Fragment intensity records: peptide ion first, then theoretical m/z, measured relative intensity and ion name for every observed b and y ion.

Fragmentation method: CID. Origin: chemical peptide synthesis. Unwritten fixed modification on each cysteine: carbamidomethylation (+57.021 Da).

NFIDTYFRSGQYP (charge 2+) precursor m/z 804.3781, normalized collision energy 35
<peaks>
262.119=8 = b2
354.177=1 = y6^2
375.203=27 = b3
490.230=8 = b4
509.243=6 = y8^2
529.259=3 = b8^2
551.246=2 = y5
559.767=2 = y9^2
572.775=2 = b9^2
591.277=11 = b5
601.285=1 = b10^2
617.280=3 = y10^2
665.315=6 = b11^2
673.822=12 = y11^2
707.347=57 = y6
746.846=22 = b12^2
747.357=21 = y12^2
754.341=30 = b6
854.416=100 = y7
901.409=21 = b7
1017.479=38 = y8
1118.526=25 = y9
1144.542=1 = b9
1233.553=62 = y10
1329.622=3 = b11
1346.638=23 = y11
</peaks>

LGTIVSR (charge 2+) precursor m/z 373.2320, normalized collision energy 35
<peaks>
171.113=22 = b2
175.119=27 = y1
237.655=5 = y4^2
262.151=23 = y2
272.160=23 = b3
288.179=33 = y5^2
316.690=3 = y6^2
361.219=100 = y3
385.245=22 = b4
474.303=42 = y4
484.313=11 = b5
571.345=7 = b6
575.351=49 = y5
632.373=22 = y6
</peaks>

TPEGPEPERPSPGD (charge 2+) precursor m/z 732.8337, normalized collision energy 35
<peaks>
288.119=21 = y3
328.150=7 = b3
375.151=1 = y4
385.172=6 = b4
427.704=4 = y8^2
472.204=10 = y5
492.225=1 = y9^2
540.751=10 = y10^2
569.262=10 = y11^2
589.278=3 = b11^2
611.267=21 = b6
628.305=17 = y6
633.784=7 = y12^2
637.804=2 = b12^2
666.315=8 = b13^2
682.310=56 = y13^2
757.348=2 = y7
837.362=8 = b8
854.400=100 = y8
983.443=5 = y9
993.464=22 = b9
1080.496=40 = y10
1137.517=50 = y11
1177.548=15 = b11
1266.560=13 = y12
</peaks>

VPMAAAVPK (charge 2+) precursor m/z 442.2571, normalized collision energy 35
<peaks>
197.128=3 = b2
244.166=5 = y2
344.197=4 = y7^2
392.723=100 = y8^2
399.206=2 = b4
414.271=2 = y4
485.308=4 = y5
541.280=3 = b6
556.345=9 = y6
640.349=4 = b7
687.386=17 = y7
784.439=5 = y8
</peaks>

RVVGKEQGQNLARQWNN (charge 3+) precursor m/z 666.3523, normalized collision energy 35
<peaks>
247.104=7 = y2
256.177=7 = b2
355.245=29 = b3
399.235=11 = b7^2
412.267=16 = b4
427.746=4 = b8^2
433.183=7 = y3
491.775=11 = b9^2
540.362=40 = b5
548.797=24 = b10^2
561.242=7 = y4
600.797=9 = y10^2
605.339=33 = b11^2
640.857=20 = b12^2
669.404=4 = b6
717.343=24 = y5
718.908=64 = b13^2
782.937=71 = b14^2
788.380=51 = y6
797.463=9 = b7
821.906=4 = y14^2
854.484=16 = b8
871.440=4 = y15^2
875.977=100 = b15^2
901.464=20 = y7
920.974=7 = y16^2
932.998=78 = b16^2
982.543=7 = b9
1015.507=22 = y8
1143.565=4 = y9
1200.587=7 = y10
</peaks>

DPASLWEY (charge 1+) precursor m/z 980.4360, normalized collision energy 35
<peaks>
371.156=2 = b4
484.240=10 = b5
497.203=3 = y3
610.287=2 = y4
670.320=59 = b6
697.319=3 = y5
768.356=1 = y6
799.362=100 = b7
865.409=2 = y7
</peaks>

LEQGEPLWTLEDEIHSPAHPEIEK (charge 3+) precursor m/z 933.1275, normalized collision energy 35
<peaks>
371.193=2 = b3
557.257=4 = b5
615.335=2 = y5
751.368=1 = y13^2
767.393=2 = b7
815.889=1 = y14^2
872.431=4 = y15^2
895.933=2 = b15^2
920.484=3 = y8
922.955=6 = y16^2
953.473=1 = b8
1007.516=3 = y9
1015.995=10 = y17^2
1072.537=2 = y18^2
1092.024=2 = b19^2
1121.063=100 = y19^2
1144.575=1 = y10
1185.584=6 = y20^2
1205.072=2 = b21^2
1214.095=34 = y21^2
1261.614=1 = b22^2
1278.124=14 = y22^2
</peaks>

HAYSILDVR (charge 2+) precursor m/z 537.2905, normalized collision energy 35
<peaks>
175.119=5 = y1
209.103=20 = b2
274.187=100 = y2
372.167=7 = b3
389.214=2 = y3
459.199=2 = b4
502.298=4 = y4
572.283=4 = b5
615.382=3 = y5
685.367=3 = b6
702.414=17 = y6
800.394=97 = b7
865.478=46 = y7
936.515=12 = y8
</peaks>